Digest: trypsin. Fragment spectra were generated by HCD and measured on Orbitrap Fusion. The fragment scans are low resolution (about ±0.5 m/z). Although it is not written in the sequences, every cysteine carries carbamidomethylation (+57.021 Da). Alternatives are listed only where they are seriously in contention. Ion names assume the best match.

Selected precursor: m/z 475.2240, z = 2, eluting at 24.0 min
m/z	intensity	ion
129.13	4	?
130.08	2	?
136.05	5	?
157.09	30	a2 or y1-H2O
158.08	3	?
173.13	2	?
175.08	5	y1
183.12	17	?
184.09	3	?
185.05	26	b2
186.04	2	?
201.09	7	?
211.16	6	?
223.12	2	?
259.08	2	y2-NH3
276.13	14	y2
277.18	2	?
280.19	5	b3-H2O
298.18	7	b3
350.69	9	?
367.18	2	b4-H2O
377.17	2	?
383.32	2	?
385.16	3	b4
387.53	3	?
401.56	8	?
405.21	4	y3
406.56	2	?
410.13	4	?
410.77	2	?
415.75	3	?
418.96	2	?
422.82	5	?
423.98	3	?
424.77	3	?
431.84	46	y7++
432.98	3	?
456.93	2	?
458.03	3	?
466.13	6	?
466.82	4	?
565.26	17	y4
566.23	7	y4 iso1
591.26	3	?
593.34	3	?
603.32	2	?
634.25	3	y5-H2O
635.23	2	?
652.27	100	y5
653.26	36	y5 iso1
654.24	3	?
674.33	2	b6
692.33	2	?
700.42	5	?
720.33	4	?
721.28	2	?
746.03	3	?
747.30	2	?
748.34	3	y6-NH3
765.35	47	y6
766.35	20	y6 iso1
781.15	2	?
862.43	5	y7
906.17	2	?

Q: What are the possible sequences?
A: SPISCETR 0.90 / SPLSCETR 0.05

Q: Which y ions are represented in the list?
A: y1, y2, y3, y4, y5, y6 and y7.